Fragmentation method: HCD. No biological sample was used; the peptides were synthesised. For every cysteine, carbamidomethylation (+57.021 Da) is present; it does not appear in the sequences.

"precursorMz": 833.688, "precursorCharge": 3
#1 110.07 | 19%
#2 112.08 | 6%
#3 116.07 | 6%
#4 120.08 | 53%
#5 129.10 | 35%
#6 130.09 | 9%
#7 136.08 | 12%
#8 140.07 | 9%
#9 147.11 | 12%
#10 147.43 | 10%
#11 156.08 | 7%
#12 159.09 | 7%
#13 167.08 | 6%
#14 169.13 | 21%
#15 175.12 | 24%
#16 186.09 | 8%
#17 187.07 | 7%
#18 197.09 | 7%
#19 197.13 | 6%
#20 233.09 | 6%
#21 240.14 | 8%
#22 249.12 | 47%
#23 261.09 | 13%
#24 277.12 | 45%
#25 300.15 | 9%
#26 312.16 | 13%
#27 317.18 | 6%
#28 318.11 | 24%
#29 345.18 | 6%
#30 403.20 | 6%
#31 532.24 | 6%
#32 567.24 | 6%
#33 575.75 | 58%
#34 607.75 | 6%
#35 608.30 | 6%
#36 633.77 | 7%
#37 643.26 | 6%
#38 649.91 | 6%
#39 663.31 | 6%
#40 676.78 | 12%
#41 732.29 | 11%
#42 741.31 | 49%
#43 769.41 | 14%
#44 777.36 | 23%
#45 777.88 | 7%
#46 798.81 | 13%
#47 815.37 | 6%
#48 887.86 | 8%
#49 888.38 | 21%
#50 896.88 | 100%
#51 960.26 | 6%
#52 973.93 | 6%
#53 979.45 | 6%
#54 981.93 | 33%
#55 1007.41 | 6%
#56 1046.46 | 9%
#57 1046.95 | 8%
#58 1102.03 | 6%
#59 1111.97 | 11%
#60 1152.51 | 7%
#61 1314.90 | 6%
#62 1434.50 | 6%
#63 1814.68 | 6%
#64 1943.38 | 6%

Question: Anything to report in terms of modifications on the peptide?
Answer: No.

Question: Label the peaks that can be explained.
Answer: 175.12 y1, 532.24 y7 2+, 575.75 y8 2+, 676.78 y10 2+, 741.31 y11 2+, 798.81 y12 2+, 896.88 y14 2+, 981.93 y16 2+, 1046.46 y17 2+, 1111.97 y18 2+, 277.12 b2, 567.24 y8-NH3 2+, 732.29 y11-H2O 2+, 887.86 y14-H2O 2+, 888.38 y14-NH3 2+, 249.12 a2, 169.13 PV-CO internal, 187.07 EG internal, 197.13 PV internal, 233.09 EM-CO internal, 261.09 EM internal, 300.15 EGL internal, 312.16 PVD internal, 318.11 MEG internal, 643.26 PVDESD internal, 110.07 imm(H), 120.08 imm(F)

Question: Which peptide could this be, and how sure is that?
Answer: FEMEGLPVDESDSCCFQHRR [near certain, 99%]

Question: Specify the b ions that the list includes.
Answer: b2.

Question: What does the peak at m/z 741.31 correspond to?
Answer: m/z 741.31 is assigned as y11 2+, that is, the last 11 residues (ESDSCCFQHRR), charge 2+.